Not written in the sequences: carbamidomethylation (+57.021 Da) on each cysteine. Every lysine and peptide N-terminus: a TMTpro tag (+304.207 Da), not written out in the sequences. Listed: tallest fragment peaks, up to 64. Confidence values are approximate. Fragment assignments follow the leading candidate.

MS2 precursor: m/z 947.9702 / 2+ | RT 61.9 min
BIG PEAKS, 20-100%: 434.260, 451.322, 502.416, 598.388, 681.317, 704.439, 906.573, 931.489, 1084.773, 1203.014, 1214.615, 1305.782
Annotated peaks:
| m/z | ion |
|---|---|
| 434.260 | b1 |
| 451.322 | y1 |
| 598.388 | y2 |
| 681.317 | b3 |
| 931.489 | y5 |
| 1214.615 | y7 |
Candidate sequences:
1) ECSPWMSDFK, confident, 99%
Modified residues: only the fixed ones; Intensity explained: 46%; Backbone bonds with an ion: 5 of 9; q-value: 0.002; Species: Homo sapiens

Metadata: The sample derives from Homo sapiens. The study asks how cancer-associated fibroblasts make EML4-ALK-driven non-small cell lung cancer cells resistant to ALK kinase inhibitors. Cell-type-specific labelling with amino acid precursors (CTAP) was combined with TMTpro 16-plex expression proteomics to compare cancer cells in monoculture and in coculture with fibroblasts, treated with vehicle (DMSO) or an ALK inhibitor, with 4 replicates each. All runs here are high-pH fractions of one multiplexed pool. Sample details: run type: fraction series; extract: whole proteome (no phospho-enrichment); tmt channels: vehicle (DMSO) or ALK inhibitor (AL1), monoculture or coculture with fibroblasts, 4 replicates each; fraction: 15. The proteins underwent trypsin digestion. The experiment used Q Exactive as its mass spectrometer.